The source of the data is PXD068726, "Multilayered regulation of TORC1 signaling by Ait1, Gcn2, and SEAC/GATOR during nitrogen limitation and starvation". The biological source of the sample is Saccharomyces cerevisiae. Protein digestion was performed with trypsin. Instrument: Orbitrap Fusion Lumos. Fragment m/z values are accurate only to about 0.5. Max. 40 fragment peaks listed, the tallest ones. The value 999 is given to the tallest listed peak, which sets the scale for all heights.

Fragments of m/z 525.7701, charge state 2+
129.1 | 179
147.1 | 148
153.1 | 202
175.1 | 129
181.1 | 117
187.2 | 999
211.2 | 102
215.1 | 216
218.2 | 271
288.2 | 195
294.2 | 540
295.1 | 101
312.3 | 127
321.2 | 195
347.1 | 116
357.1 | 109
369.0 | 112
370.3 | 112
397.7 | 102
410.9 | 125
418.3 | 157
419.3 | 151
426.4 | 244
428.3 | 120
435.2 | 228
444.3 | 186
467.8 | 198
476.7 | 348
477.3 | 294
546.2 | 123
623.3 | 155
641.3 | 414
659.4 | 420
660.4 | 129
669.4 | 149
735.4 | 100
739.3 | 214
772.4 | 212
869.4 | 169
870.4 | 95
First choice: T[Phospho]PLLQAEAK (99%)
Molecular formula: C43H76N11O17P; Theoretical neutral mass: 1049.5158 Da; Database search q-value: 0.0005; Protein: Uncharacterized protein YMR181C (YMR181C, Q03231); Protein's organism: Saccharomyces cerevisiae; Measured neutral mass: 1049.526 Da
Fragment ions:
mz,ion
129.1,y1-H2O
147.1,y1
181.1,b2-H3PO4
218.2,y2
294.2,b3-H3PO4
347.1,y3
418.3,y4
435.2,y8 2+
476.7,precursor-H3PO4 2+
546.2,y5
659.4,y6
660.4,y6 isotope
735.4,b7-H3PO4
772.4,y7
869.4,y8
870.4,y8 isotope